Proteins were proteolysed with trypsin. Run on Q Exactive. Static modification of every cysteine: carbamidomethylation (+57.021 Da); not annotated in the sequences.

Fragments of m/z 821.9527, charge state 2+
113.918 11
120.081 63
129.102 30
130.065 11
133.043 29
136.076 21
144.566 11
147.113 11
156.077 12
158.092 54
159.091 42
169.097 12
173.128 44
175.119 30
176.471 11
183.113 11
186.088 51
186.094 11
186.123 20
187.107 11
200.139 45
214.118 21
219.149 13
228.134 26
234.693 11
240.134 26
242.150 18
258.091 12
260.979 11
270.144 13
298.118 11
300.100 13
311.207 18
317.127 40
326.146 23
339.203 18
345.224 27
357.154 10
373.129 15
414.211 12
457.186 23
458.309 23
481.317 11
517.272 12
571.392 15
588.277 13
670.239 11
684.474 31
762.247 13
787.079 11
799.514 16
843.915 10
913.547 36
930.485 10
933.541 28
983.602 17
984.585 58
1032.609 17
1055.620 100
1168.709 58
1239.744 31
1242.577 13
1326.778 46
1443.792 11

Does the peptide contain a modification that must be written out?
Yes - deamidation on N10.

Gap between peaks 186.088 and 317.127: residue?
Delta = 131.039; match: methionine (M) (residue mass 131.040).

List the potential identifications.
NAMSALAANN(+0.98)LLLGLR, 95%

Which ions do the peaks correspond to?
ion	m/z
a2	158.092
y1	175.119
b2	186.088
b3-NH3	300.100
b3	317.127
y3	345.224
b5-H2O	457.186
y4	458.309
y5	571.392
b6	588.277
y6	684.474
y7	799.514
y8	913.547
y9	984.585
y10	1055.620
y11	1168.709
y12	1239.744
y13	1326.778

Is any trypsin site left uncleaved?
No, none.

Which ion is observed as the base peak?
m/z 1055.620 is labelled y10, which refers to the last 10 residues (AANNLLLGLR), charge 1+.